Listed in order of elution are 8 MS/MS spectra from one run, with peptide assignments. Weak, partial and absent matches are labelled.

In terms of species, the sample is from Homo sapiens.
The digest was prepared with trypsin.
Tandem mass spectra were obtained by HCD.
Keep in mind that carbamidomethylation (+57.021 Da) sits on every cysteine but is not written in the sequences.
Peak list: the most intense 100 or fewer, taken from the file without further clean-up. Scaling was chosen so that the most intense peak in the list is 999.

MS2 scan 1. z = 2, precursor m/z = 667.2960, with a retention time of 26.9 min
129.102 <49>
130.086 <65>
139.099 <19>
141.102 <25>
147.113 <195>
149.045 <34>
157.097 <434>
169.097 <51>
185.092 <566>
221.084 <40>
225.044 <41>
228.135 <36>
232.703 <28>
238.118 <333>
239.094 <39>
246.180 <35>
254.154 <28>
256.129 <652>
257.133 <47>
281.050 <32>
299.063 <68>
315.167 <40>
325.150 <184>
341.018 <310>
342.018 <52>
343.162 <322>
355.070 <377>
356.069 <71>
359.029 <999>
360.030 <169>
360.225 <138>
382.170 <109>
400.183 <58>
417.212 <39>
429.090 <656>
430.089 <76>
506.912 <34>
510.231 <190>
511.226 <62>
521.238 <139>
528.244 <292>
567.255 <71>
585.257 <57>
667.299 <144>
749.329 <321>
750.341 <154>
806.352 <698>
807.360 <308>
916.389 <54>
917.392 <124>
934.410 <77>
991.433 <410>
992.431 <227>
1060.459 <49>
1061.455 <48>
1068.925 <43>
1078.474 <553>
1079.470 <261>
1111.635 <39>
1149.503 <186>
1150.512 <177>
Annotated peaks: 129.102 y1-H2O | 130.086 y1-NH3 | 141.102 internal PA-CO | 147.113 y1 | 157.097 a2 | 169.097 internal PA | 185.092 b2 | 228.135 a3 | 238.118 b3-H2O | 246.180 y2 | 256.129 b3 | 257.133 b3+i | 315.167 a4 | 325.150 b4-H2O | 343.162 b4 | 382.170 b5-H2O | 400.183 b5 | 510.231 b6-H2O | 521.238 y4 | 528.244 b6 | 567.255 b7-H2O | 585.257 b7 | 667.299 precursor^2 | 749.329 y6 | 806.352 y7 | 807.360 y7+i | 917.392 y8-NH3 | 934.410 y8 | 991.433 y9 | 992.431 y9+i | 1060.459 y10-H2O | 1061.455 y10-H2O+i | 1078.474 y10 | 1079.470 y10+i | 1149.503 y11 | 1150.512 y11+i
Top candidate: SPASGQGPMCN(+0.98)VK
Certainty: very strong, 99%
Precursor neutral mass: 1332.577 Da

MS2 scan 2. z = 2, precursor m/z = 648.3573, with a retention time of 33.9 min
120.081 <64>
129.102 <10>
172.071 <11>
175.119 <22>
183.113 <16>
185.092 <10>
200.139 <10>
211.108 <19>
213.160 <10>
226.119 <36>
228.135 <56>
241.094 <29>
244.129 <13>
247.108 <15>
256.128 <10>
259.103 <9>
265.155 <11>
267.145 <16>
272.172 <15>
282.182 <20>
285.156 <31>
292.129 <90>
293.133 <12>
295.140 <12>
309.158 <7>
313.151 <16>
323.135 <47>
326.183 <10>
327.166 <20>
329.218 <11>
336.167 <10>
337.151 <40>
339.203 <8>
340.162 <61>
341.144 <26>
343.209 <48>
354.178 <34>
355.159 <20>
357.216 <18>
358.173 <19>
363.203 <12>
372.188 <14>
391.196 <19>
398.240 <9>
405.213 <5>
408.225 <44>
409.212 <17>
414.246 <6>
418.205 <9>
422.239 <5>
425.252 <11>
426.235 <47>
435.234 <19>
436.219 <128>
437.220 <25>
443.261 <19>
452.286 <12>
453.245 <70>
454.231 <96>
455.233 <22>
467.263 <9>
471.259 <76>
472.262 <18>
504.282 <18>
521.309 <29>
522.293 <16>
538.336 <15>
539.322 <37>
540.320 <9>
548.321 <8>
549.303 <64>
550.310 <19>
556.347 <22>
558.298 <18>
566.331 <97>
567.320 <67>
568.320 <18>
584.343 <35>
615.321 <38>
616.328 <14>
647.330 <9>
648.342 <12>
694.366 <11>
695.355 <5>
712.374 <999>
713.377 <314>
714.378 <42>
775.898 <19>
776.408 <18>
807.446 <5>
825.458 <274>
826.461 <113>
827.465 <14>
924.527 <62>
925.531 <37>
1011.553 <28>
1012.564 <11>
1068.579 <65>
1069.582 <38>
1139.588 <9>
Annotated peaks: 172.071 internal NG | 175.119 y1 | 200.139 a2 | 211.108 b2-NH3 | 213.160 internal VL | 226.119 internal GAP | 228.135 b2 | 241.094 internal NGS-H2O | 244.129 internal GSV | 259.103 internal NGS | 267.145 b3-H2O | 285.156 b3 | 313.151 internal SGAP | 326.183 y3-NH3 | 343.209 y3 | 354.178 b4-H2O | 355.159 b4-NH3 | 357.216 internal GSVL | 358.173 internal NGSV | 372.188 b4 | 414.246 y4 | 443.261 a5 | 453.245 b5-H2O | 454.231 b5-NH3 | 455.233 b5-NH3+i | 471.259 b5 | 472.262 b5+i | 556.347 a6 | 558.298 y6 | 566.331 b6-H2O | 567.320 b6-NH3 | 568.320 b6-NH3+i | 584.343 b6 | 615.321 y7 | 616.328 y7+i | 694.366 y8-H2O | 695.355 y8-NH3 | 712.374 y8 | 713.377 y8+i | 714.378 y8+2i | 924.527 y10 | 925.531 y10+i | 1011.553 y11 | 1012.564 y11+i | 1068.579 y12 | 1069.582 y12+i
Top candidate: LNGSVLPGSGAPAR
Certainty: very strong, 99%
Precursor neutral mass: 1294.700 Da

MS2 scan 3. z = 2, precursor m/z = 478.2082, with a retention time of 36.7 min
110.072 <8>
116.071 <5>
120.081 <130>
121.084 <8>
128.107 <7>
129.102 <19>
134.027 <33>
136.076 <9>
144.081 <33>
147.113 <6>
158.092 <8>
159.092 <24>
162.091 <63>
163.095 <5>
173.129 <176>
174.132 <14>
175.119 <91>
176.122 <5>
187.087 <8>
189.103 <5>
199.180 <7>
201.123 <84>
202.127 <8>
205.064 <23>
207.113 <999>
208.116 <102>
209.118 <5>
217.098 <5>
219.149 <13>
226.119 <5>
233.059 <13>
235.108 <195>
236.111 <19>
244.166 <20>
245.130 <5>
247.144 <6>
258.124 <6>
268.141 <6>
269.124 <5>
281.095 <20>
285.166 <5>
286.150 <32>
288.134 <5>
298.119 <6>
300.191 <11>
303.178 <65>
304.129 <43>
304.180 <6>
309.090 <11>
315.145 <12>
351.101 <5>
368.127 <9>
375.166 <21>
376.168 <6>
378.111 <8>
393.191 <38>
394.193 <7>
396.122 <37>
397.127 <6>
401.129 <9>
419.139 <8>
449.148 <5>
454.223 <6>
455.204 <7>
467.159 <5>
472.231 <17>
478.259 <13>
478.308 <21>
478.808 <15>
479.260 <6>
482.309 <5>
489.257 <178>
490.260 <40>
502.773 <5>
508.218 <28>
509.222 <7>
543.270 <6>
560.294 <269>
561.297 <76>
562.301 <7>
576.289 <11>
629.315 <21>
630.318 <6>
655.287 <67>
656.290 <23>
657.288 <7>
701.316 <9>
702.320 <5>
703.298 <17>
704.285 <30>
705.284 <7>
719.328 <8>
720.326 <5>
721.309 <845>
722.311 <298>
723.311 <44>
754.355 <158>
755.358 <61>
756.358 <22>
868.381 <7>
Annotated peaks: 120.081 Imm-F | 121.084 Imm-F+i | 158.092 y1-NH3 | 159.092 Imm-W | 175.119 y1 | 176.122 y1+i | 207.113 a2 | 208.116 a2+i | 209.118 a2+2i | 217.098 b2-H2O | 235.108 b2 | 236.111 b2+i | 258.124 internal AW | 285.166 y2-H2O | 286.150 y2-NH3 | 303.178 y2 | 304.180 y2+i | 315.145 internal WQ | 472.231 y3-NH3 | 489.257 y3 | 490.260 y3+i | 543.270 y4-NH3 | 560.294 y4 | 561.297 y4+i | 562.301 y4+2i | 703.298 y5-NH3
Top candidate: SFCAWQR via the M+1 peak
Certainty: weak, 55%
Not ruled out: SFCAWQ(+0.98)R [very weak, 20%]
Either deamidation, or the instrument picked a heavier isotope.
Precursor neutral mass: 954.402 Da (M+1 peak)

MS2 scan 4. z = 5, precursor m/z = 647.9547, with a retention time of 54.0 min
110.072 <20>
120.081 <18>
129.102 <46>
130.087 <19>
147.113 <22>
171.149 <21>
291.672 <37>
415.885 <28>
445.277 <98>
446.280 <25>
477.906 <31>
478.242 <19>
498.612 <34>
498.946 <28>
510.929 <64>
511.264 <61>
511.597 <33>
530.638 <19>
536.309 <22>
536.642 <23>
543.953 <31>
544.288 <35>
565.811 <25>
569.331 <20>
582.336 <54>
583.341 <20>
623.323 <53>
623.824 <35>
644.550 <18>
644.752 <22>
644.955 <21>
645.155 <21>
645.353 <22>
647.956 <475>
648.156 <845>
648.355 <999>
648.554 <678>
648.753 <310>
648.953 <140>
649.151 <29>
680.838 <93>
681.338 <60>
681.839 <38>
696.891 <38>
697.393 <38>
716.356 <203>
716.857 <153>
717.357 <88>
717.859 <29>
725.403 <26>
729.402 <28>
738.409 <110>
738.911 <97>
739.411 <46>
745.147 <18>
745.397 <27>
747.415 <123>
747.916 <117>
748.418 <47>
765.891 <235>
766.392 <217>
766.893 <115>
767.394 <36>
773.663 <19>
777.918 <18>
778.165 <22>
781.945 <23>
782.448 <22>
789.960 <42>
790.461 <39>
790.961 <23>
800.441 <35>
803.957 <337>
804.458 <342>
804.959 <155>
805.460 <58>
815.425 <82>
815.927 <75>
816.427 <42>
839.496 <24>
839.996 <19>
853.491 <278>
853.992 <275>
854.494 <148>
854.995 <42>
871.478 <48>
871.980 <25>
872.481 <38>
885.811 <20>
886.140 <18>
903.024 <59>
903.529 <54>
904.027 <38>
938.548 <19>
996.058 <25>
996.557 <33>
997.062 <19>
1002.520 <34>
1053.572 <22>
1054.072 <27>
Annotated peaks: 110.072 Imm-H | 120.081 Imm-F | 129.102 y1-H2O | 130.087 y1-NH3 | 147.113 y1 | 291.672 y6^2 | 415.885 y12^3 | 445.277 y5 | 446.280 y5+i | 477.906 y14^3 | 478.242 y14^3+i | 498.612 b13^3 | 498.946 b13^3+i | 510.929 y15^3 | 511.264 y15^3+i | 511.597 y15^3+2i | 536.309 b14^3 | 536.642 b14^3+i | 543.953 y16^3 | 544.288 y16^3+i | 565.811 y11^2 | 569.331 b15^3 | 582.336 y6 | 583.341 y6+i | 623.323 y12^2 | 623.824 y12^2+i | 644.550 precursor-NH3^5 | 644.752 precursor-NH3^5+i | 644.955 precursor-NH3^5+2i | 645.155 precursor-NH3^5+3i | 647.956 precursor^5 | 648.156 precursor^5+i | 648.355 precursor^5+2i | 648.554 precursor^5+3i | 680.838 y13^2 | 681.338 y13^2+i | 681.839 y13^2+2i | 696.891 b12^2 | 697.393 b12^2+i | 716.356 y14^2 | 716.857 y14^2+i | 717.357 y14^2+2i | 717.859 y14^2+3i | 729.402 y7 | 738.409 b13-H2O^2 | 738.911 b13-H2O^2+i | 739.411 b13-H2O^2+2i | 747.415 b13^2 | 747.916 b13^2+i | 748.418 b13^2+2i | 765.891 y15^2 | 766.392 y15^2+i | 766.893 y15^2+2i | 767.394 y15^2+3i | 800.441 y8 | 803.957 b14^2 | 804.458 b14^2+i | 804.959 b14^2+2i | 805.460 b14^2+3i | 815.425 y16^2 | 815.927 y16^2+i | 816.427 y16^2+2i | 853.491 b15^2 | 853.992 b15^2+i | 854.494 b15^2+2i | 854.995 b15^2+3i | 871.478 y9 | 872.481 y9+i | 903.024 b16^2 | 903.529 b16^2+i | 904.027 b16^2+2i | 938.548 b17^2 | 996.058 b18^2 | 996.557 b18^2+i | 997.062 b18^2+2i | 1002.520 y10 | 1053.572 b19^2 | 1054.072 b19^2+i
Top candidate: AKRFASLSRFVETLVVADDKMAAFHGAGLK
Certainty: very strong, 99%
Precursor neutral mass: 3234.737 Da

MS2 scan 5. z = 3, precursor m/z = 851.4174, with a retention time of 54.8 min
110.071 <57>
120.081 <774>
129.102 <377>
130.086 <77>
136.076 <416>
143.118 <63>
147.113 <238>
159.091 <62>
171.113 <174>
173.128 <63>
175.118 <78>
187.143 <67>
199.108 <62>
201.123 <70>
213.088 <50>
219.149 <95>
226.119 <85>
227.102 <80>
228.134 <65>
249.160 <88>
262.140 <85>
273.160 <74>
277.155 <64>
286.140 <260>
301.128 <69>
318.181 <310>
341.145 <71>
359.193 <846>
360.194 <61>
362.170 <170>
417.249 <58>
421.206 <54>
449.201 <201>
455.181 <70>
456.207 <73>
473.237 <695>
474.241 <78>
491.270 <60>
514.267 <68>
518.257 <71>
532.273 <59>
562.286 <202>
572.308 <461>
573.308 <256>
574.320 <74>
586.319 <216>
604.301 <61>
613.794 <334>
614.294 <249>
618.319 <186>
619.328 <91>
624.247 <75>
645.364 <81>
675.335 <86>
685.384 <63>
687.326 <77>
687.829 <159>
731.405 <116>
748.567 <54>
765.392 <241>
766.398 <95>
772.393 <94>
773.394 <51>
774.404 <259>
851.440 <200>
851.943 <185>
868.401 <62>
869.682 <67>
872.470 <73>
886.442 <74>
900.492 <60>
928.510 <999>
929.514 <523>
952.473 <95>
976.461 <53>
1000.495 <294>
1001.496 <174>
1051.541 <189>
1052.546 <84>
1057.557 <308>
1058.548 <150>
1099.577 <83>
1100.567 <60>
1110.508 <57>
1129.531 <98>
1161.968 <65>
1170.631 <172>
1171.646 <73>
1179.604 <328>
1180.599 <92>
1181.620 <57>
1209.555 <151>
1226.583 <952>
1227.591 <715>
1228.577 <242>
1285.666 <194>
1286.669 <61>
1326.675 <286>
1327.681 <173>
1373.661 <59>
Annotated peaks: 120.081 Imm-F | 129.102 y1-H2O | 130.086 y1-NH3 | 136.076 Imm-Y | 147.113 y1 | 159.091 Imm-W | 199.108 internal PE-CO | 213.088 internal PD | 227.102 internal PE | 228.134 internal VQ | 249.160 internal LY-CO | 262.140 y2 | 277.155 internal LY | 286.140 b3 | 301.128 internal NW | 341.145 internal PEN | 359.193 y3 | 360.194 y3+i | 362.170 internal FDV | 421.206 a4 | 449.201 b4 | 456.207 y4-NH3 | 473.237 y4 | 474.241 y4+i | 562.286 b5 | 586.319 y5 | 613.794 y10^2 | 614.294 y10^2+i | 687.326 y11^2 | 772.393 y6 | 773.394 y6+i | 886.442 y7 | 952.473 b8 | 1000.495 y8 | 1001.496 y8+i | 1051.541 b9 | 1052.546 b9+i | 1129.531 y9 | 1179.604 b10 | 1180.599 b10+i | 1209.555 y10-NH3 | 1226.583 y10 | 1227.591 y10+i | 1326.675 b11 | 1327.681 b11+i | 1373.661 y11
Top candidate: GDLYIKFDVQFPENNWINPDK
Certainty: very strong, 98%
Precursor neutral mass: 2551.230 Da

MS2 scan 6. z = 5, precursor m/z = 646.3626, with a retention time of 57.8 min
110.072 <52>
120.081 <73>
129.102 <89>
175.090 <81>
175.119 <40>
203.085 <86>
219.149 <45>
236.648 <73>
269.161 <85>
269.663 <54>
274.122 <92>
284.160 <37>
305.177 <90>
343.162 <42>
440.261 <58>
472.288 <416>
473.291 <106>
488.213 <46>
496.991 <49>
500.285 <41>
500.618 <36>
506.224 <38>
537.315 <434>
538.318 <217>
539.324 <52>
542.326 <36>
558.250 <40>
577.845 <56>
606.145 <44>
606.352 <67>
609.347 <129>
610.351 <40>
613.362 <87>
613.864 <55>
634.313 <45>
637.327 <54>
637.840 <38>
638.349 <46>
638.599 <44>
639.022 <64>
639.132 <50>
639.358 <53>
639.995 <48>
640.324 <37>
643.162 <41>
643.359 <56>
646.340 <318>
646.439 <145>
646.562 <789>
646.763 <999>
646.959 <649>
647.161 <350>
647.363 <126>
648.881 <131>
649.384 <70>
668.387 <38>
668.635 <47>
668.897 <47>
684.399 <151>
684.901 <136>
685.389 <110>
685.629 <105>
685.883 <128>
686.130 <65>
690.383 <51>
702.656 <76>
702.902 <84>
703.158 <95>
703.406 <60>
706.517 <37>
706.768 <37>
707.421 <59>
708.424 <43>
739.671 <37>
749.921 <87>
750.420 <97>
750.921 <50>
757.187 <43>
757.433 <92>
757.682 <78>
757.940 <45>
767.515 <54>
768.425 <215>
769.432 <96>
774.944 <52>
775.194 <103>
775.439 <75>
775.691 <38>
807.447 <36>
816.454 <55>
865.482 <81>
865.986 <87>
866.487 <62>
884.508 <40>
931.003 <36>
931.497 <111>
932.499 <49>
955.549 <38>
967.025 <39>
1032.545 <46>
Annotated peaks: 110.072 Imm-H | 120.081 Imm-F | 175.090 a2 | 175.119 y1 | 203.085 b2 | 236.648 y4^2 | 274.122 b3 | 305.177 y5^2 | 472.288 y4 | 473.291 y4+i | 500.285 y14^3 | 500.618 y14^3+i | 542.326 y9^2 | 558.250 b5 | 577.845 y10^2 | 609.347 y5 | 610.351 y5+i | 613.362 y11^2 | 613.864 y11^2+i | 648.881 y12^2 | 649.384 y12^2+i | 684.399 y13^2 | 684.901 y13^2+i | 749.921 y14^2 | 750.420 y14^2+i | 750.921 y14^2+2i | 865.482 b16^2 | 865.986 b16^2+i | 866.487 b16^2+2i | 884.508 y7 | 931.003 b17^2 | 955.549 y8
Top candidate: MAAFHGAGLKRYLLTVMAAAAKAFKHPSIR
Certainty: very strong, 99%
Precursor neutral mass: 3226.777 Da

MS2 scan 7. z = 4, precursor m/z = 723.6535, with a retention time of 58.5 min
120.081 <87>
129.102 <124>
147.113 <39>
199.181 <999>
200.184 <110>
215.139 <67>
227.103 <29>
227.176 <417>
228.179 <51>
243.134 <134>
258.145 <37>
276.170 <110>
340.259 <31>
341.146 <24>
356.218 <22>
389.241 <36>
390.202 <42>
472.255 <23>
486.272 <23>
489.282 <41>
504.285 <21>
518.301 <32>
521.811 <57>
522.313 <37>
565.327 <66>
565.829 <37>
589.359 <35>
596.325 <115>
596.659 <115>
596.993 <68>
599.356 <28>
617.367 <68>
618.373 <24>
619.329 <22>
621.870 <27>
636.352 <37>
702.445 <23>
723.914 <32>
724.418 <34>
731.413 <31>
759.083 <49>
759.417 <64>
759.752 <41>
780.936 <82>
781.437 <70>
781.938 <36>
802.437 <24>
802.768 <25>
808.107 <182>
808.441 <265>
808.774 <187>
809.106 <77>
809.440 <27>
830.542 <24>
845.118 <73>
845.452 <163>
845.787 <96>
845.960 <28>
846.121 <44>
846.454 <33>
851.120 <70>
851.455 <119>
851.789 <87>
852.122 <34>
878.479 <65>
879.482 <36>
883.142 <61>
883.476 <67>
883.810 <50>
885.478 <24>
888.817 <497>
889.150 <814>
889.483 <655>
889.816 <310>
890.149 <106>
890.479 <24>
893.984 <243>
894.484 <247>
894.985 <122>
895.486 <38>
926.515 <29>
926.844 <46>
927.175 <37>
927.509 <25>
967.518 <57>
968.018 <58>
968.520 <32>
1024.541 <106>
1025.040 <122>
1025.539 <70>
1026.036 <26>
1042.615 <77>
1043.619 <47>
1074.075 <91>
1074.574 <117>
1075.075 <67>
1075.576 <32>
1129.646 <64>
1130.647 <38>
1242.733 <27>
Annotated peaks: 120.081 Imm-F | 129.102 y1-H2O | 147.113 y1 | 199.181 a2 | 200.184 a2+i | 215.139 internal IE-CO | 227.103 internal PE | 227.176 b2 | 228.179 b2+i | 243.134 internal IE | 258.145 y2-H2O | 276.170 internal FK | 340.259 b3 | 341.146 internal PEN | 356.218 internal IIE | 389.241 y3 | 390.202 internal IEF | 489.282 internal FKVN | 504.285 internal EFKV | 518.301 internal IEFK | 521.811 y9^2 | 522.313 y9^2+i | 565.327 y10^2 | 565.829 y10^2+i | 589.359 y5 | 596.325 y16^3 | 596.659 y16^3+i | 596.993 y16^3+2i | 621.870 y11^2 | 702.445 y6 | 759.083 y20^3 | 759.417 y20^3+i | 759.752 y20^3+2i | 780.936 y14^2 | 781.437 y14^2+i | 781.938 y14^2+2i | 808.107 y21^3 | 808.441 y21^3+i | 808.774 y21^3+2i | 809.106 y21^3+3i | 830.542 y7 | 845.452 y15^2 | 845.960 y15^2+i | 846.454 y15^2+2i | 851.120 y22^3 | 851.455 y22^3+i | 851.789 y22^3+2i | 852.122 y22^3+3i | 885.478 y16-NH3^2 | 888.817 y23^3 | 889.150 y23^3+i | 889.483 y23^3+2i | 889.816 y23^3+3i | 893.984 y16^2 | 894.484 y16^2+i | 894.985 y16^2+2i | 895.486 y16^2+3i | 926.515 y24^3 | 926.844 y24^3+i | 927.175 y24^3+2i | 927.509 y24^3+3i | 967.518 y17^2 | 968.018 y17^2+i | 968.520 y17^2+2i | 1024.541 y18^2 | 1025.040 y18^2+i | 1025.539 y18^2+2i | 1026.036 y18^2+3i | 1042.615 y9 | 1043.619 y9+i | 1074.075 y19^2 | 1074.574 y19^2+i | 1075.075 y19^2+2i | 1075.576 y19^2+3i | 1129.646 y10 | 1130.647 y10+i | 1242.733 y11
Top candidate: LIIEFKVNFPENGFLSPDKLSLLEK via the M+1 peak
Certainty: strong, 90%
Precursor neutral mass: 2890.585 Da (M+1 peak)

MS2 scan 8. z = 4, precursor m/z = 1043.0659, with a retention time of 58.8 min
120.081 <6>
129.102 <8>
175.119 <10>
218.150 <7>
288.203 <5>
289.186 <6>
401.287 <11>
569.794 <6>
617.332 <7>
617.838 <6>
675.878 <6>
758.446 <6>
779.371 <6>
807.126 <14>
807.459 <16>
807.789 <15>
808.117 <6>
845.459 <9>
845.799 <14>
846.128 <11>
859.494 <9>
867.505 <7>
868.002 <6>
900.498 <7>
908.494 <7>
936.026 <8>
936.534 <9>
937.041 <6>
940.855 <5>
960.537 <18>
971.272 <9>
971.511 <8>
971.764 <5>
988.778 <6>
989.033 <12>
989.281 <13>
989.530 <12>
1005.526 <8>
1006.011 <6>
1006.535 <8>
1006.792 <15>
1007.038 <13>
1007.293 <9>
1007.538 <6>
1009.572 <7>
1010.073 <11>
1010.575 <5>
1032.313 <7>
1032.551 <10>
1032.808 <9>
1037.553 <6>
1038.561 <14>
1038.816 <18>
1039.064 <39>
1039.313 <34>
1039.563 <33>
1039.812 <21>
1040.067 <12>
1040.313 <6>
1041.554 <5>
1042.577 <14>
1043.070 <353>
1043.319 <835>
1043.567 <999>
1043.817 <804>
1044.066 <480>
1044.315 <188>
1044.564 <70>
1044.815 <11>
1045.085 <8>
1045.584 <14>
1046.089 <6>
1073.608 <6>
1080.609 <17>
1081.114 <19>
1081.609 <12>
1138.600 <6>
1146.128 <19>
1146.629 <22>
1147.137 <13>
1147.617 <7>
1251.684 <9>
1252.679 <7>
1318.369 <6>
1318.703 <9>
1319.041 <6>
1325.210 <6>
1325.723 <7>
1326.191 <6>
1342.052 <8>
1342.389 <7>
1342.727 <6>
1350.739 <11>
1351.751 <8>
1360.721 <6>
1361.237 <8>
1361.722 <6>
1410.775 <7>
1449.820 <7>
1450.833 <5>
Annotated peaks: 120.081 Imm-F | 129.102 y1-H2O | 218.150 y2 | 289.186 y3 | 569.794 b10^2 | 617.332 b11-H2O^2 | 617.838 b11-H2O^2+i | 675.878 b12^2 | 807.126 y23^3 | 807.459 y23^3+i | 807.789 y23^3+2i | 808.117 y23^3+3i | 845.459 y24^3 | 845.799 y24^3+i | 846.128 y24^3+2i | 867.505 y17^2 | 868.002 y17^2+i | 908.494 b8 | 936.026 y18^2 | 936.534 y18^2+i | 937.041 y18^2+2i | 1005.526 b18^2 | 1009.572 y19^2 | 1010.073 y19^2+i | 1010.575 y19^2+2i | 1037.553 b9 | 1038.561 precursor-H2O^4 | 1038.816 precursor-NH3^4 | 1039.064 precursor-NH3^4+i | 1039.313 precursor-NH3^4+2i | 1039.563 precursor-NH3^4+3i | 1043.070 precursor^4 | 1043.319 precursor^4+i | 1043.567 precursor^4+2i | 1043.817 precursor^4+3i | 1045.085 y20^2 | 1045.584 y20^2+i | 1046.089 y20^2+2i | 1080.609 y21^2 | 1081.114 y21^2+i | 1081.609 y21^2+2i | 1138.600 b10 | 1146.128 y22^2 | 1146.629 y22^2+i | 1147.137 y22^2+2i | 1251.684 b11 | 1252.679 b11+i | 1325.210 y25^2 | 1350.739 b12 | 1351.751 b12+i | 1360.721 y26^2 | 1449.820 b13 | 1450.833 b13+i
Top candidate: FASLSRFVETLVVADDKMAAFHGAGLKRYLLTVMAAAAK
Certainty: very strong, 99%
Precursor neutral mass: 4168.234 Da